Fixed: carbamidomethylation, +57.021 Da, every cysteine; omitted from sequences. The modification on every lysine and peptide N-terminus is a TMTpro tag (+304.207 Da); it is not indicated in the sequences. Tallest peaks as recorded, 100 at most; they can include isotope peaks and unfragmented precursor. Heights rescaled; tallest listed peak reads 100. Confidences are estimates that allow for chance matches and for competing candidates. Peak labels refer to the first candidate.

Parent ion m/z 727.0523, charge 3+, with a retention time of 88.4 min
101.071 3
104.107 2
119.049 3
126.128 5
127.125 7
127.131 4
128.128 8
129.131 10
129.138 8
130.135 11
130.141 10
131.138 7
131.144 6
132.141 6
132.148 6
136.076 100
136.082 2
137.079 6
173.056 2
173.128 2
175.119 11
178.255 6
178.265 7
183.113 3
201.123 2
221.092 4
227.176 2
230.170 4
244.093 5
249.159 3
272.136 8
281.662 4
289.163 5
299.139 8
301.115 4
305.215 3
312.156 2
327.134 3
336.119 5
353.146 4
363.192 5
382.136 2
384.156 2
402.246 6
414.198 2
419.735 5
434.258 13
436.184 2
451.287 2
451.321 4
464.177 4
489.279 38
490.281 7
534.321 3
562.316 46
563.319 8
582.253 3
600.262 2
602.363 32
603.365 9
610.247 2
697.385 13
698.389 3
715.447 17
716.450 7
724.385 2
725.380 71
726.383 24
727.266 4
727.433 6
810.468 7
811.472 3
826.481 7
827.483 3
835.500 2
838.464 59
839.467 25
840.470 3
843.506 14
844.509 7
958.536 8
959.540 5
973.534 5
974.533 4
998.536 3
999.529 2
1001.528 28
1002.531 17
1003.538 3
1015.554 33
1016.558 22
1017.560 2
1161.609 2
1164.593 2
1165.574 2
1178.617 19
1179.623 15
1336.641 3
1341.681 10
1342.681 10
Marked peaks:
175.12  y(1)+ +R
289.16  y(2)+ +N
402.25  y(3)+ +L
489.28  y(4)+ +S
602.36  y(5)+ +L
715.45  y(6)+ +L
843.51  y(7)+ +Q
958.54  y(8)+ +D
1015.55  y(9)+ +G
1178.62  y(10)+ +Y
1341.68  y(11)+ +Y
434.26  b(1)+ +E
562.32  b(2)+ +Q
725.38  b(3)+ +Y
838.46  b(4)+ +L
1001.53  b(5)+ +Y
1164.59  b(6)+ +Y
1336.64  b(8)+ +GD
272.14  y(2)-NH3+
826.48  y(7)-NH3+
998.54  y(9)-NH3+
534.32  a(2)+
697.39  a(3)+
810.47  a(4)+
973.53  a(5)+
173.06  int GD
173.13  int LS-CO
183.11  int LS-H2O
201.12  int LS
221.09  int YG
227.18  int LL
244.09  int DQ
299.14  int YY-CO
301.12  int GDQ
327.13  int YY
336.12  int YGD
384.16  int YYG
414.20  int GDQL
464.18  int YGDQ
101.07  Q immonium
136.08  Y immonium
305.22  whole tag
126.13  tag reporter
127.13  tag reporter
127.13  tag reporter
128.13  tag reporter
129.13  tag reporter
129.14  tag reporter
130.14  tag reporter
130.14  tag reporter
131.14  tag reporter
131.14  tag reporter
132.14  tag reporter
132.15  tag reporter
137.08  Y immonium isotope
490.28  y(4)+ isotope
563.32  b(2)+ isotope
603.37  y(5)+ isotope
698.39  a(3)+ isotope
716.45  y(6)+ isotope
726.38  b(3)+ isotope
811.47  a(4)+ isotope
827.48  y(7)-NH3+ isotope
839.47  b(4)+ isotope
840.47  b(4)+ 2nd isotope
844.51  y(7)+ isotope
959.54  y(8)+ isotope
974.53  a(5)+ isotope
1002.53  b(5)+ isotope
1003.54  b(5)+ 2nd isotope
1016.56  y(9)+ isotope
1017.56  y(9)+ 2nd isotope
1179.62  y(10)+ isotope
1342.68  y(11)+ isotope
ID: EQYLYYGDQLLSLNR (0.99)
Modifications: only the fixed ones | Molecular formula: C93[13C]7H152N22[15N]2O30 | Monoisotopic mass: 2178.1282 Da | Precursor error: +3.2 ppm | Explained intensity: 91% | Protein: Tryptase beta-2 (Tpsb2, P21845) | Residues: 93-107 | Measured neutral mass: 2178.135 Da

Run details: Sample source (organism): Mus musculus. The sample: material: heart. For digestion, trypsin was used. Instrument: Orbitrap Fusion Lumos; fragmentation: HCD.